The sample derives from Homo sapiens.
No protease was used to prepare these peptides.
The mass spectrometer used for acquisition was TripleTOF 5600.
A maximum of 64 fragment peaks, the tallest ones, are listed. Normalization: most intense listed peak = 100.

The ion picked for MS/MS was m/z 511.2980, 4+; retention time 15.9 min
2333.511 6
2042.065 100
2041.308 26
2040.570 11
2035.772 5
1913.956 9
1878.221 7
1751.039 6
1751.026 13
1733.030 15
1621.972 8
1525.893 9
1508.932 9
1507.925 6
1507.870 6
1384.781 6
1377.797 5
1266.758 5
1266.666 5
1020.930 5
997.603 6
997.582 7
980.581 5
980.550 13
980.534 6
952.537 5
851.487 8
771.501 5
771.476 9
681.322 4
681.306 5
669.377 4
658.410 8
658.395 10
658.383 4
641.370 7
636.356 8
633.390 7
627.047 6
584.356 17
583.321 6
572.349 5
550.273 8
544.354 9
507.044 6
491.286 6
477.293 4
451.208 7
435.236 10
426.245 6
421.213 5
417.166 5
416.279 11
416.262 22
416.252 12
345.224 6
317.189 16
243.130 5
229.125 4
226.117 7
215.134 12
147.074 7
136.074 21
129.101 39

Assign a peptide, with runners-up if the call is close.
YKELIERIPELNKVARA - confident

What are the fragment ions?
  136.074 imm(Y)
  229.125 y2-NH3
  317.189 y3
  416.262 y4
  421.213 b3
  507.044 p-NH3++++
  544.354 y5
  584.356 y15+++
  627.047 y16+++
  636.356 b10++
  641.370 y6-NH3
  658.395 y6
  771.476 y7
  980.550 y9-NH3
  997.582 y9
  1266.758 y11
  1377.797 y12-H2O
  1384.781 b11
  1508.932 y13
  1621.972 y14
  1733.030 y15-H2O
  1751.026 y15

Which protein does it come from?
Transferrin receptor protein 1 (TFRC, P02786), residues 573 to 589.

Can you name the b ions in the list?
b3, b10 and b11.

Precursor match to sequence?
Taking 511.2994 as the calculated m/z, the error equals -2.7 ppm.

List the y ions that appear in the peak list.
y3, y4, y5, y6, y7, y9, y11, y13, y14, y15 and y16.